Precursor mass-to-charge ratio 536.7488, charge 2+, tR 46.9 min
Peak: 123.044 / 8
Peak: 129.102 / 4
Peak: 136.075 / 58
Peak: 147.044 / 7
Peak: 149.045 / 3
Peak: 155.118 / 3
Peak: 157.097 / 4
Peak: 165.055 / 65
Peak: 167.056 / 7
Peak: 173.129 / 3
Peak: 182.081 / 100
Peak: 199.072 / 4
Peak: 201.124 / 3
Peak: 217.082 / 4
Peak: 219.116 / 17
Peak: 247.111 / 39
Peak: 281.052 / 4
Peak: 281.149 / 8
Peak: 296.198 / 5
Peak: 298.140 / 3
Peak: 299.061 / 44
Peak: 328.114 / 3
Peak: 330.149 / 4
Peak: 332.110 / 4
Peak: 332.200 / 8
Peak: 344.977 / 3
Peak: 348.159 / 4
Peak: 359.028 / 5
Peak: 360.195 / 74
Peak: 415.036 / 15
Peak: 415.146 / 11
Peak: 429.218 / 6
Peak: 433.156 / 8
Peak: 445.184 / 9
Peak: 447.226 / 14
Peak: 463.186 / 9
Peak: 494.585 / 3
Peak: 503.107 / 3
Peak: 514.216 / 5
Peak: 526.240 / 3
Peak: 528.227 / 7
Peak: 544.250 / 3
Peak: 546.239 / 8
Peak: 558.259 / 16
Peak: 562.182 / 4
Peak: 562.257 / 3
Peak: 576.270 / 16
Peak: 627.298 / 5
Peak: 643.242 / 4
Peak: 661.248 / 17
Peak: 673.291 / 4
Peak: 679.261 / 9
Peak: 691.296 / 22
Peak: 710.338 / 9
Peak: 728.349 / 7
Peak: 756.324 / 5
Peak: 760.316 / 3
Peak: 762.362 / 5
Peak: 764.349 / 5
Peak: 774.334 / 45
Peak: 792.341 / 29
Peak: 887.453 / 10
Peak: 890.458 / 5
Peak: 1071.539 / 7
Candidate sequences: {"M(ox)VISEDTVY": "firm"}
Modified residues: oxidation on M1 | Matched intensity: 60% | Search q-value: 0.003 | From protein: WD repeat-containing protein 76 (WDR76, Q9H967) | Location: 301-309 | Observed mass: 1071.483 Da
Annotated peaks: 136.075 imm Y, 173.129 internal IS-28, 182.081 y1, 199.072 internal SE-18, 201.124 internal IS, 217.082 internal SE, 219.116 a2, 247.111 b2, 281.149 y2, 296.198 b3-64, 332.110 internal SED, 332.200 a3, 360.195 b3, 429.218 b4-18, 433.156 internal SEDT, 447.226 b4, 558.259 b5-18, 576.270 b5, 627.298 b6-64, 673.291 b6-18, 691.296 b6, 728.349 b7-64, 764.349 a7, 774.334 b7-18, 792.341 b7

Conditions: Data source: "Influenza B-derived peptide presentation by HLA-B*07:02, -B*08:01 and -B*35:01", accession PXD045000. Material from Homo sapiens was analysed. Conditions of this sample: strain: C1R.B*35:01; material: B-lymphoblastoid cells; genotype: transfected with HLA-B*35:01; treatment: uninfected; extract: HLA class I peptides immunopurified with W6/32 antibody; fraction: pool 7. The peptides under study were measured in the absence of a protease digestion step. Instrument | Q Exactive.